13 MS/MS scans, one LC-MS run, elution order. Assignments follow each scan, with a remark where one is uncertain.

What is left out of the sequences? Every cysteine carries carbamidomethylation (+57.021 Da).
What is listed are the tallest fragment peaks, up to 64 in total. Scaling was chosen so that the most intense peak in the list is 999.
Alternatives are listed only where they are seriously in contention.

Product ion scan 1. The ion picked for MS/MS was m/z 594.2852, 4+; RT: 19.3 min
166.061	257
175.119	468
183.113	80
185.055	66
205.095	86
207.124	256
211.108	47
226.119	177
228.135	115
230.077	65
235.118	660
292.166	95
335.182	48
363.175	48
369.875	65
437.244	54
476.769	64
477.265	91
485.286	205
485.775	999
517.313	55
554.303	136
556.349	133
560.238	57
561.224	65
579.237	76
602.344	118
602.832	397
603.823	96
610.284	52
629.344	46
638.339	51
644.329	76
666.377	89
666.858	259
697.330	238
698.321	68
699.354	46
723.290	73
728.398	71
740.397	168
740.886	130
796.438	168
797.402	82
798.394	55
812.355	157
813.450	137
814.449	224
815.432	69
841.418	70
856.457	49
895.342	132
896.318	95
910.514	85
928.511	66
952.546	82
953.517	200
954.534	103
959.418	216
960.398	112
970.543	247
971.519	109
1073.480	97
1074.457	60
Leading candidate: GDYKDNSDFGAPHPQVQ[Deamidated]SVRR (prob. 0.80) or GDYKDNSDFGAPHPQ[Deamidated]VQSVRR (prob. 0.15)
Explained peaks (top candidate):
y1+: 175.12
int. FG: 205.10
int. PH-CO: 207.12
int. PQ: 226.12
int. QV: 228.14
int. DN: 230.08
int. PH: 235.12
int. YK: 292.17
int. HPQ: 363.18
y9+++: 369.88
y7++: 437.24
y8-H2O++: 476.77
y8-NH3++: 477.27
y8++: 485.78
y4+: 517.31
y9++: 554.30
b5-H2O+: 561.22
b5+: 579.24
y10++: 602.83
y5-NH3+: 629.34
y11++: 638.34
y12++: 666.86
y6-NH3+: 728.40
y13++: 740.40
y15++: 841.42
y7-NH3+: 856.46
b8+: 895.34
y8-H2O+: 952.55
y8-NH3+: 953.52
y8+: 970.54

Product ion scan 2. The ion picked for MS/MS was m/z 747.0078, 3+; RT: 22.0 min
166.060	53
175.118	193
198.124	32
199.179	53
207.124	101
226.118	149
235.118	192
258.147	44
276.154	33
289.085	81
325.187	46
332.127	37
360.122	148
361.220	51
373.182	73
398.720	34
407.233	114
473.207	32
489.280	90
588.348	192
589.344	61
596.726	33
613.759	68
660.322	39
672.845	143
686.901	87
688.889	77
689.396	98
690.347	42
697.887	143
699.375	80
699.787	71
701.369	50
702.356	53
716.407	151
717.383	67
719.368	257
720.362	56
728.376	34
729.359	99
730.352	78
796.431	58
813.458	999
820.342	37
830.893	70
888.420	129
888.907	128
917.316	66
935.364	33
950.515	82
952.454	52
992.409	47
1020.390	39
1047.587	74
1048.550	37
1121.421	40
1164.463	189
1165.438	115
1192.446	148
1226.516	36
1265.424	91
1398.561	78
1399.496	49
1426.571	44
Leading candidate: GDYKDNSDFGAPHPQVQSVR with a sodium ion in place of a proton (+21.982 Da); the site is not settled (prob. 0.90)
Explained peaks:
y1+: 175.12
int. PQ-CO: 198.12
int. PH-CO: 207.12
int. PQ: 226.12
int. PH: 235.12
int. PQV: 325.19
y3+: 361.22
y7-NH3++: 398.72
y7++: 407.23
y4+: 489.28
y5+: 588.35
b11++: 596.73
y6-NH3+: 699.38
y6+: 716.41
y13++: 730.35
y7-NH3+: 796.43
y7+: 813.46
y15++: 830.89
y16++: 888.42
b8+: 917.32
y8+: 950.52
y17++: 952.45
y9+: 1047.59
b10+: 1121.42
a11+: 1164.46
b11+: 1192.45
a13+: 1398.56
b13+: 1426.57

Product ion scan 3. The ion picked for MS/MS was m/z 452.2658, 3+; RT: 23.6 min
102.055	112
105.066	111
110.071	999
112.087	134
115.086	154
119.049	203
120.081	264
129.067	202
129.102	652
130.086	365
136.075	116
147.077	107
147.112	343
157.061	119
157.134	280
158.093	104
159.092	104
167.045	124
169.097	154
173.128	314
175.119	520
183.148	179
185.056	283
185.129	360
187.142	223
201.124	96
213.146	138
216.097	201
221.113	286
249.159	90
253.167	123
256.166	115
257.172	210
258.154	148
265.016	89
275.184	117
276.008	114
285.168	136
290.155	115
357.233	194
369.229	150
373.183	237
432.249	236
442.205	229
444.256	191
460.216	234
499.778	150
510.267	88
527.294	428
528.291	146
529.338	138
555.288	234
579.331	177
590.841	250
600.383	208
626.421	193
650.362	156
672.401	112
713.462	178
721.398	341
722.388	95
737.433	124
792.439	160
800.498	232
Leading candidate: RTDS[Dehydrated]LSSLRPIK (prob. 0.60) or RTD[Dehydrated]SLSSLRPIK (prob. 0.10)
Explained peaks (top candidate):
imm. R-NH3: 112.09
y1-H2O+: 129.10
y1-NH3+: 130.09
y1+: 147.11
b2+: 258.15
y6++: 357.23
b3+: 373.18
b4+: 442.21
b9++: 499.78
a5+: 527.29
b5+: 555.29
y11-H2O++: 590.84
y6+: 713.46
y7+: 800.50

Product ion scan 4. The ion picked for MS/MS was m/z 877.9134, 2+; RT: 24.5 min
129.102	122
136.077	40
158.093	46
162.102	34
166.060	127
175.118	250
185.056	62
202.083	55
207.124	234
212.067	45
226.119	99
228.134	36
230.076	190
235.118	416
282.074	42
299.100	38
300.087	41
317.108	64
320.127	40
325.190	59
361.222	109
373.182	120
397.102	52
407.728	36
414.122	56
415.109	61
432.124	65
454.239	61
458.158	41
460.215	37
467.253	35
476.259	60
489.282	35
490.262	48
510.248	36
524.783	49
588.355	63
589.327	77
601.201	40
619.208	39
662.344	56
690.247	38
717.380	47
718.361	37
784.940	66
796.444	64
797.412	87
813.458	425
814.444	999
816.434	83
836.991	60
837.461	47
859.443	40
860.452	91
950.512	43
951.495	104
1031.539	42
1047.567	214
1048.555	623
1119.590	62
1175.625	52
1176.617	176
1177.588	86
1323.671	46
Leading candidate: DNSDFGAPHPQVQ[Deamidated]SVR (prob. 0.85)
Explained peaks:
y1-NH3+: 158.09
y1+: 175.12
a2+: 202.08
int. PH-CO: 207.12
b2-H2O+: 212.07
int. PQ: 226.12
int. QV: 228.13
b2+: 230.08
int. PH: 235.12
b3-H2O+: 299.10
b3-NH3+: 300.09
b3+: 317.11
int. DFG: 320.13
y3+: 361.22
b4-H2O+: 414.12
b4-NH3+: 415.11
y8-H2O++: 467.25
y8++: 476.26
y4+: 490.26
y9++: 524.78
y5+: 589.33
b6-NH3+: 619.21
y12++: 662.34
b7-NH3+: 690.25
y6+: 717.38
y7-H2O+: 796.44
y7-NH3+: 797.41
y7+: 814.44
y8+: 951.50
y9-NH3+: 1031.54
y9+: 1048.56
y10+: 1119.59
y11+: 1176.62
y12+: 1323.67

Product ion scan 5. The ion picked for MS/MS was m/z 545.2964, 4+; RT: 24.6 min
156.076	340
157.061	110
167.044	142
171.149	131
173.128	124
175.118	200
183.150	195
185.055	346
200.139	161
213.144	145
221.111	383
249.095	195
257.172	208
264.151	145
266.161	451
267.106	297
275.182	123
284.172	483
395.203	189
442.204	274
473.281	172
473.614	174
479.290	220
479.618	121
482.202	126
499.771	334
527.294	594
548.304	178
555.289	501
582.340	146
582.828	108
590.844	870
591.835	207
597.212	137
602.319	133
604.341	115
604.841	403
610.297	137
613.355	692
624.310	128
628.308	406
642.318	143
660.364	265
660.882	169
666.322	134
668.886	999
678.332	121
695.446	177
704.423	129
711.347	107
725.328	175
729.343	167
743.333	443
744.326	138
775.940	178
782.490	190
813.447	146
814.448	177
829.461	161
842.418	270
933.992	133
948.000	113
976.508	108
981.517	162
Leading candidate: RTD[Dehydrated]SLSSLRPIKVDSQEHK (prob. 0.45) or RT[Dehydrated]DSLSSLRPIKVDSQEHK (prob. 0.25) or RTDS[Dehydrated]LSSLRPIKVDSQEHK (prob. 0.15)
Explained peaks (top candidate):
y2-H2O+: 266.16
y2+: 284.17
y3-H2O+: 395.20
b4+: 442.20
b13+++: 479.29
int. SQEH: 482.20
b9++: 499.77
a5+: 527.29
b10++: 548.30
b5+: 555.29
b11++: 604.84
y5-H2O+: 610.30
b6-H2O+: 624.31
y5+: 628.31
b6+: 642.32
b12-NH3++: 660.36
b12++: 668.89
b7-H2O+: 711.35
y6-H2O+: 725.33
b7+: 729.34
y6+: 743.33
b14++: 775.94
b17++: 948.00
b9-NH3+: 981.52

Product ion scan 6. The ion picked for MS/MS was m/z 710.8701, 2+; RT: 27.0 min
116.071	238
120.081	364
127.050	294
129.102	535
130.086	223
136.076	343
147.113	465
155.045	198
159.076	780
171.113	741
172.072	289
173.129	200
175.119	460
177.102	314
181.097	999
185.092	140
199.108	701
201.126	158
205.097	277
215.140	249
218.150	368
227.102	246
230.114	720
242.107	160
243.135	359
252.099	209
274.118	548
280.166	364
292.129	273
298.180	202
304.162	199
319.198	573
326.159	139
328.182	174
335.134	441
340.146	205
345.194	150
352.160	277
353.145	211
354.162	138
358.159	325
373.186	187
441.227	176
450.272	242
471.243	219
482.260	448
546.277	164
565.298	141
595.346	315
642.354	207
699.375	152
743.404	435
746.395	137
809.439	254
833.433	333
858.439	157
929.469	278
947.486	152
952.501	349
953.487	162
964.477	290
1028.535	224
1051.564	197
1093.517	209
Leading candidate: GNPTVE[Methyl]VDLYTAK (prob. 0.90)
Explained peaks:
y1-H2O+: 129.10
y1-NH3+: 130.09
imm. Y: 136.08
y1+: 147.11
b2-NH3+: 155.05
b2+: 172.07
y2-NH3+: 201.13
y2+: 218.15
b3-NH3+: 252.10
y3+: 319.20
b4-H2O+: 352.16
b4-NH3+: 353.15
int. E[Methyl]VD: 358.16
int. E[Methyl]VDL: 471.24
y4+: 482.26
y5+: 595.35
y7+: 809.44
y8+: 952.50
y9+: 1051.56

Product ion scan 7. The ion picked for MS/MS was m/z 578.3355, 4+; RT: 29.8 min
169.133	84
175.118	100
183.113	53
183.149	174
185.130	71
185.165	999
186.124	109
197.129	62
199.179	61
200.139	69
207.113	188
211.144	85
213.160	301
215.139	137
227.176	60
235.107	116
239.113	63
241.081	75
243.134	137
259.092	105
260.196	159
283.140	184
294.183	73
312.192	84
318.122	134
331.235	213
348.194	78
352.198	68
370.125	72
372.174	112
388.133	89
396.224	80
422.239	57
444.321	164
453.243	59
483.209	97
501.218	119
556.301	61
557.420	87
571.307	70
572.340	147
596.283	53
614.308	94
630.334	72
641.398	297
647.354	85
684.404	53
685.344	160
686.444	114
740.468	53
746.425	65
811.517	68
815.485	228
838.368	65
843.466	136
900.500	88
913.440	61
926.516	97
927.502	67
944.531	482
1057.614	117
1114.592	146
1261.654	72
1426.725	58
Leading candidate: LVINGKPITIFQE[Methyl]RDPTNIK (prob. 0.35)
Explained peaks:
a2+: 185.17
b2+: 213.16
y2+: 260.20
int. PIT-H2O: 294.18
int. PIT: 312.19
y7++: 422.24
y5+: 572.34
y7+: 843.47
y16-NH3++: 927.50
y9+: 1114.59
y10+: 1261.65

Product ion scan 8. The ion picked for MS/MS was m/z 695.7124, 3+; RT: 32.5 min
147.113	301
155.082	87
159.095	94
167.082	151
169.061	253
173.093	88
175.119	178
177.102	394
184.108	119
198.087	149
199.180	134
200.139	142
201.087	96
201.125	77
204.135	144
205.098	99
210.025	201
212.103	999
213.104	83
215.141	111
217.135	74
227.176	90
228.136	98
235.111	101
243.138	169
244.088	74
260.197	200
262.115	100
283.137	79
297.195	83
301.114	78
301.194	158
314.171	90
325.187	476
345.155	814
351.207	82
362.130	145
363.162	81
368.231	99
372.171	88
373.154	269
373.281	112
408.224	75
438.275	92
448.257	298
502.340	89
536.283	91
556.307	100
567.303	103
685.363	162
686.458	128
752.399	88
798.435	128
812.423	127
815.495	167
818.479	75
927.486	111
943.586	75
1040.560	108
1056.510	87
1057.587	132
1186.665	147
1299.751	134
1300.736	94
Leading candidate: EGGFAPNILENKEALELLK (prob. 0.99)
Explained peaks:
y1+: 147.11
b2-H2O+: 169.06
b3+: 244.09
y2+: 260.20
b4-H2O+: 373.15
y3+: 373.28
y6+: 686.46
y7+: 815.50
y8+: 943.59
y10+: 1186.67
y11+: 1299.75

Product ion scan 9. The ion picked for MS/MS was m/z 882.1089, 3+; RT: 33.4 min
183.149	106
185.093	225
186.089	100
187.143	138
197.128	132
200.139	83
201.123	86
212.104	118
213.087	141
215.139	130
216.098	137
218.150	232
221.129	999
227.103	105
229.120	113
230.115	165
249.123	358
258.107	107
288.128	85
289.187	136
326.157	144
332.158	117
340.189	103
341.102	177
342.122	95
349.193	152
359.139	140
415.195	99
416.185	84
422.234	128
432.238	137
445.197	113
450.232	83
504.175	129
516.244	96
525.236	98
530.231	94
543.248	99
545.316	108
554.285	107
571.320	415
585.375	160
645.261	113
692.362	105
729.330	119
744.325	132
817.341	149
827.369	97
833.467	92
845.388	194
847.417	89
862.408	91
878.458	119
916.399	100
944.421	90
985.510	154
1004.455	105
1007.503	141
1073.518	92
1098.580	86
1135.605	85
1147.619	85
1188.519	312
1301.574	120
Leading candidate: TFTTQETITNAETAKEWFLE[Methyl]AAK (prob. 0.40)
Explained peaks:
y2-H2O+: 200.14
y2-NH3+: 201.12
y2+: 218.15
a2+: 221.13
b2+: 249.12
y3+: 289.19
b3-H2O+: 332.16
y4+: 432.24
y8+: 1007.50
y9+: 1135.61

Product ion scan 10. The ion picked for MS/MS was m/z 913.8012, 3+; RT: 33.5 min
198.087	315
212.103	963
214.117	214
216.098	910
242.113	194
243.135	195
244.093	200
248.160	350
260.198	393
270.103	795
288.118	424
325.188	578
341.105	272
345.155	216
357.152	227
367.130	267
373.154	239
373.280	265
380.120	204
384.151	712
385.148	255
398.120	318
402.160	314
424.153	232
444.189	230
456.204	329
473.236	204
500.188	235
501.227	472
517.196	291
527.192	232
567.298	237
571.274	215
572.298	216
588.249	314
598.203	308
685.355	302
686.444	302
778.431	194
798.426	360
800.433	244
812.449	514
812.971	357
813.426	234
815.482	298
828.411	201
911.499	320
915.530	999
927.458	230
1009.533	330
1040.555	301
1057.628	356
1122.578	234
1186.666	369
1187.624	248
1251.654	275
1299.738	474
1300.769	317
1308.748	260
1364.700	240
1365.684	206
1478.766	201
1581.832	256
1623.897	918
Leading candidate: unknown

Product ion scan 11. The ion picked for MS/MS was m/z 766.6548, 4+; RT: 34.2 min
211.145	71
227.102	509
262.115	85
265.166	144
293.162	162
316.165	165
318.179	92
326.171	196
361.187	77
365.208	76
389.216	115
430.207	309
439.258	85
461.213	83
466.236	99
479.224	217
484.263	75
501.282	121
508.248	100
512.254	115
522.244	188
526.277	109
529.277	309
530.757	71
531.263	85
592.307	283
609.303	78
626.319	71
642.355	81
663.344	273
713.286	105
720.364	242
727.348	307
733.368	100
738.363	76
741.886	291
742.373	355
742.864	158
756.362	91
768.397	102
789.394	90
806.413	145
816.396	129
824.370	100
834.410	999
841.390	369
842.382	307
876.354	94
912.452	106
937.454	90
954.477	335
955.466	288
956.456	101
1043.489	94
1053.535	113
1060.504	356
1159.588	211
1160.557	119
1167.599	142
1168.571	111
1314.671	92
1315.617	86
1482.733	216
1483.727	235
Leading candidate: [Acetyl]-HIADLAGNPEVILPVPAFNVINGGSHAGNK (prob. 0.85)
Explained peaks:
int. LP: 211.15
int. PE: 227.10
a2+: 265.17
b2+: 293.16
int. PAF: 316.17
y3+: 318.18
int. PEV: 326.17
int. FNV: 361.19
y4+: 389.22
int. PAFN: 430.21
int. PEVI: 439.26
b4-H2O+: 461.21
b9++: 466.24
b4+: 479.22
b10-NH3++: 522.24
y5+: 526.28
int. PAFNV: 529.28
b10++: 530.76
b10++ isotope: 531.26
b5+: 592.31
b6+: 663.34
b7+: 720.36
y8+: 727.35
y15-NH3++: 733.37
y15++: 741.89
a8+: 806.41
b8-H2O+: 816.40
y9-NH3+: 824.37
b8+: 834.41
y9+: 841.39
y10-NH3+: 937.45
y10+: 954.48
b10-NH3+: 1043.49
y11+: 1053.54
b10+: 1060.50
b11+: 1159.59
y12+: 1167.60
y13+: 1314.67
y15+: 1482.73
y15+ isotope: 1483.73

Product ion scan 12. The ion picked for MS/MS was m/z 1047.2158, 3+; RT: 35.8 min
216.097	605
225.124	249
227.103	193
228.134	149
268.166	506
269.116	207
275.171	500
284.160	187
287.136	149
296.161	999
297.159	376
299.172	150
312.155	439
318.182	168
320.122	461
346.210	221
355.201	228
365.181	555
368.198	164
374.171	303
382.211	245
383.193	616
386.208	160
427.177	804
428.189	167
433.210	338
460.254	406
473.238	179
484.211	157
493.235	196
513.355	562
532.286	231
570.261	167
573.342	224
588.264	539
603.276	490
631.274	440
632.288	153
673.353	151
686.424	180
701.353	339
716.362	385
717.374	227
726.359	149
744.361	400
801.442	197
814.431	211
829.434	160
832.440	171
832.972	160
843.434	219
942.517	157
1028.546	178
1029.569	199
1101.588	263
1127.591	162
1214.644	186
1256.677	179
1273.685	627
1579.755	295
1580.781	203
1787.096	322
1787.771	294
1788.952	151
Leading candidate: [Glu->pyro-Glu]-ELASQPDVDGFLVGGASLKPEFVDIINAKQ (prob. 0.40)
Explained peaks:
int. GAS: 216.10
b2+: 225.12
a3+: 268.17
y2+: 275.17
int. ASQ: 287.14
b3+: 296.16
int. INA: 299.17
int. PDV: 312.16
int. GFL: 318.18
y3+: 346.21
a4+: 355.20
b4-H2O+: 365.18
int. PEF: 374.17
b4+: 383.19
int. DGFL: 433.21
y4+: 460.25
int. PEFV: 473.24
b5-H2O+: 493.24
y5+: 573.34
int. PEFVD: 588.26
int. PDVDGF: 631.27
y6+: 686.42
int. PEFVDI: 701.35
y7+: 801.44
y9-H2O+: 1029.57
y11-NH3+: 1256.68
y11+: 1273.69

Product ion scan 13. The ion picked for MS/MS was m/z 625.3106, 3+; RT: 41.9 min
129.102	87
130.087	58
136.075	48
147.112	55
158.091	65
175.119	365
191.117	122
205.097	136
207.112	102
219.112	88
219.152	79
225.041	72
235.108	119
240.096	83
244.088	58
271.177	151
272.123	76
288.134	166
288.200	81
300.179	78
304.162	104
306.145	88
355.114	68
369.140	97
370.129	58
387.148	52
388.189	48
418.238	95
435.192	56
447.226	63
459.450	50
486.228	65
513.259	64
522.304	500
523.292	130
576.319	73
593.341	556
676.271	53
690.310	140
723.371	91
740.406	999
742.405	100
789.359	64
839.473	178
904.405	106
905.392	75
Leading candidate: FGVE[Methyl]QDVDMVFASFIR (prob. 0.90)
Explained peaks:
y1-NH3+: 158.09
y1+: 175.12
int. FA-CO: 191.12
b2+: 205.10
int. SF-CO: 207.11
int. FA: 219.11
int. SF: 235.11
y2-NH3+: 271.18
int. E[Methyl]Q: 272.12
int. FAS-H2O: 288.13
y2+: 288.20
b3+: 304.16
int. FAS: 306.15
int. E[Methyl]QD-H2O: 369.14
int. E[Methyl]QD: 387.15
b4+: 447.23
y4+: 522.30
y5-NH3+: 576.32
y5+: 593.34
b6+: 690.31
y6+: 740.41
y7+: 839.47
b8+: 904.41

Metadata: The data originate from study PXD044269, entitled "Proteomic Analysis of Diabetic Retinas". Taxonomy: Mus musculus. The proteins were cleaved with trypsin. Spectra were recorded on LTQ Orbitrap Velos using HCD fragmentation.